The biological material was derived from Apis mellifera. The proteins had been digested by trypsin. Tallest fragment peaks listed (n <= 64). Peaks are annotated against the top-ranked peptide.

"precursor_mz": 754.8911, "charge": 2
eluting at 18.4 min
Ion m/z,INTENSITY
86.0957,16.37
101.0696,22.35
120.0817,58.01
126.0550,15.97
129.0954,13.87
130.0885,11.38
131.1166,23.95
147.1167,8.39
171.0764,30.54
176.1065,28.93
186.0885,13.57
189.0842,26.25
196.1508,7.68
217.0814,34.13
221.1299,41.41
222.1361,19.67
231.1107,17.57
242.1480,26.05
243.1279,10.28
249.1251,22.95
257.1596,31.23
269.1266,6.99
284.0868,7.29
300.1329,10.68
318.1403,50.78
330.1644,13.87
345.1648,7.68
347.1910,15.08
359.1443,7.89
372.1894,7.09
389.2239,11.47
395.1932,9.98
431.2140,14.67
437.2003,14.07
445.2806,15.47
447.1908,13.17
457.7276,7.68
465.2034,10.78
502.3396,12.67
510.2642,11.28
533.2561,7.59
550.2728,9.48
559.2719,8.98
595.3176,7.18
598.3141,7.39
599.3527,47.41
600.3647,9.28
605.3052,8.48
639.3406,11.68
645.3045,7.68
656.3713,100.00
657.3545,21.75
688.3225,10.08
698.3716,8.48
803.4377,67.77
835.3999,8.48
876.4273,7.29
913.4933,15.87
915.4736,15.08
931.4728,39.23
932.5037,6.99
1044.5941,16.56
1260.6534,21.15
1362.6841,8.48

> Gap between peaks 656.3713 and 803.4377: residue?
A gap of 147.0664 fits phenylalanine (F), residue mass 147.0684.

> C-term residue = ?
Lysine, symbol K.

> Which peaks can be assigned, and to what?
147.1167	y1
445.2806	y4
599.3527	y6
656.3713	y7
803.4377	y8
1044.5941	y10
1260.6534	y12
249.1251	b2
465.2034	b4
1362.6841	b13
130.0885	y1-NH3
257.1596	y2-H2O
639.3406	y7-NH3
231.1107	b2-H2O
318.1403	b3-H2O
447.1908	b4-H2O
688.3225	b6-H2O
835.3999	b7-H2O
221.1299	a2
437.2003	a4
171.0764	internal TS-H2O
189.0842	internal TS
217.0814	internal SE
242.1480	internal LQ
269.1266	internal GPGG
330.1644	internal SEL
389.2239	internal LQF
431.2140	internal TSEL
86.0957	L/I immonium
101.0696	Q immonium
120.0817	F immonium
600.3647	y6 isotope

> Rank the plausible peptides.
FTSELQFGPGGIQK
Match confidence: very strong, 99%

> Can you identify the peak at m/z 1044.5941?
The signal at m/z 1044.5941 is annotated y10: the last 10 residues (LQFGPGGIQK), charge 1+.

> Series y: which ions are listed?
y1, y4, y6, y7, y8, y10 and y12.

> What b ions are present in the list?
b2, b4 and b13.